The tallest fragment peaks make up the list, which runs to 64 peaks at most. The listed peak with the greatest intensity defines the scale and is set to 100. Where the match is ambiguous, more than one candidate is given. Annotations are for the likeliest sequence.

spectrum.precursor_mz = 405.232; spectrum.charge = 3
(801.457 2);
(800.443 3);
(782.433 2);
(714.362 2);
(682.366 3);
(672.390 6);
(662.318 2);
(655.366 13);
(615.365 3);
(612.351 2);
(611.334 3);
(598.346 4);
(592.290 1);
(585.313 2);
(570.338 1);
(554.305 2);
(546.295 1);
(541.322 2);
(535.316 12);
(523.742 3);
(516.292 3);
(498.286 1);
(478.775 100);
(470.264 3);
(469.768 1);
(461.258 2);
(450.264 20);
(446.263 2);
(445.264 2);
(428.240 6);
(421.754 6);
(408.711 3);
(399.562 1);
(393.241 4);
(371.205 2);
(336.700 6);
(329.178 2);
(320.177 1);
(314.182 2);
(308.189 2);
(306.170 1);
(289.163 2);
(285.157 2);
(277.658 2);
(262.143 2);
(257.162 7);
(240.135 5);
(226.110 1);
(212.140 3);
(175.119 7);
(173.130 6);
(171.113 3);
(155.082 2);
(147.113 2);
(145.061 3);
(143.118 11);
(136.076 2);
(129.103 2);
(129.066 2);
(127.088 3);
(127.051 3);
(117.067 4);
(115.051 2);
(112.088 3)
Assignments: 175.119 -> y1 +R, 445.264 -> y4 +GGR, 615.365 -> y6 +GI, 308.189 -> y6^2+, 672.390 -> y7 +G, 336.700 -> y7^2+, 393.241 -> y8^2+ +I, 421.754 -> y9^2+ +G, 450.264 -> y10^2+ +G, 478.775 -> y11^2+ +G, 535.316 -> y12^2+ +I, 145.061 -> b2 +GS, 428.240 -> y4-NH3, 541.322 -> y5-NH3, 598.346 -> y6-NH3, 655.366 -> y7-NH3, 470.264 -> y11-NH3^2+, 127.051 -> b2-H2O, 240.135 -> b3-H2O, 117.067 -> a2, 115.051 -> internal-GG, 143.118 -> internal-IG-CO, 171.113 -> internal-IG, 285.157 -> internal-IGGG, 112.088 -> immonium R-NH3
Interpretation: GSIGGGIGGIGGRR (0.99)
PTMs: none | Calculated mass: 1212.6687 Da | Neutral mass: 1212.674 Da | Stretches of unproven order: G1-S2, G9-I10, G11-R13

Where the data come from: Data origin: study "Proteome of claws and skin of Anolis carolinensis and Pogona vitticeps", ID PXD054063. Organisms in this study: Anolis carolinensis and Pogona vitticeps. Recorded for this sample: material: back skin. The peptides come from proteins digested with trypsin. Mass spectrometer: Orbitrap Exploris 480. Fragmentation method: HCD.